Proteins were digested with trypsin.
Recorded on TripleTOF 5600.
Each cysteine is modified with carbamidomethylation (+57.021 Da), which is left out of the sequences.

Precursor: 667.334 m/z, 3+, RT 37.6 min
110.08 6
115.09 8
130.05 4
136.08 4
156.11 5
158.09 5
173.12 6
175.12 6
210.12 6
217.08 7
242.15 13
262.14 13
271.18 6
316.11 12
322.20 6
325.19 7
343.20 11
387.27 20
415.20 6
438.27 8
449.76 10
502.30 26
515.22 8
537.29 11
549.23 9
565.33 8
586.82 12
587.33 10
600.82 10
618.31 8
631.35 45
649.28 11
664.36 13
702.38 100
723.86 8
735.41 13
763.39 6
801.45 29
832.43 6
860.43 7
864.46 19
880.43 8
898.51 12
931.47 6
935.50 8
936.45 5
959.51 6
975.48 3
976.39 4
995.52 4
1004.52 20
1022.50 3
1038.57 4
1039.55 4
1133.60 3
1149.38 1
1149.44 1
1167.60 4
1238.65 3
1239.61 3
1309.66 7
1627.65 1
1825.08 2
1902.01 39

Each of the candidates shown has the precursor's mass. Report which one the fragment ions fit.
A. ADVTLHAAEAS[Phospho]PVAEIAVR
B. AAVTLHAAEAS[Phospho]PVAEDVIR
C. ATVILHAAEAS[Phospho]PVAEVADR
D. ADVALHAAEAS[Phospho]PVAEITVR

It's B: AAVTLHAAEAS[Phospho]PVAEDVIR. Matched b and y ions: 1 for A, 13 for B, 1 for C and 1 for D.

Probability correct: 99%
Fragment assignments:
- 175.12: y1
- 242.15: b3
- 271.18: y2-NH3
- 325.19: b4-H2O
- 343.20: b4
- 387.27: y3
- 438.27: b5-H2O
- 449.76: y8²⁺
- 502.30: y4
- 600.82: b13-H3PO4²⁺
- 631.35: y5
- 702.38: y6
- 723.86: y14-H3PO4²⁺
- 735.41: b8
- 801.45: y7
- 864.46: b9
- 898.51: y8
- 935.50: b10
- 1004.52: b11-H3PO4
- 1038.57: y10-H3PO4
- 1167.60: y11-H3PO4
- 1238.65: y12-H3PO4
- 1309.66: y13-H3PO4